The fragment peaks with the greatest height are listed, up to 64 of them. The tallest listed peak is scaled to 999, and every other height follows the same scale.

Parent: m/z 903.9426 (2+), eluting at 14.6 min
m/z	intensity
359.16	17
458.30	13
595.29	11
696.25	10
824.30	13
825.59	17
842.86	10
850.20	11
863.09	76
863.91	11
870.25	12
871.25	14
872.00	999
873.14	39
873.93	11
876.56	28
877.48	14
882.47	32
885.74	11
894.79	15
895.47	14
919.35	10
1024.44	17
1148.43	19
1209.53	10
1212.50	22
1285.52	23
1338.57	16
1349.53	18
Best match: (+229.16)-EVHTQAENAEFM(+15.99)R - very likely
Modifications: a TMT 6/10/11-plex tag on the N-terminus and oxidation on M12 | Chemical formula: C73[13C]4H120N21[15N]O26S | Error: +7.6 ppm | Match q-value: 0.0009 | Taxon: Homo sapiens | Precursor neutral mass: 1805.871 Da | Order not shown by the fragments: E1-H3, T4-E7, N8-A9, F11-R13
Fragment assignments: 1212.50 is y10+ | 1024.44 is b7+ | 1209.53 is b9+ | 1338.57 is b10+

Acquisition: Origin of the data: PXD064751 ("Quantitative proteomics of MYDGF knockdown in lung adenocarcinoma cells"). Taxon: Homo sapiens. Cleavage enzyme: trypsin. Spectra were acquired by CID fragmentation; the instrument was Orbitrap Fusion Lumos. Fragment m/z values are accurate only to about 0.5.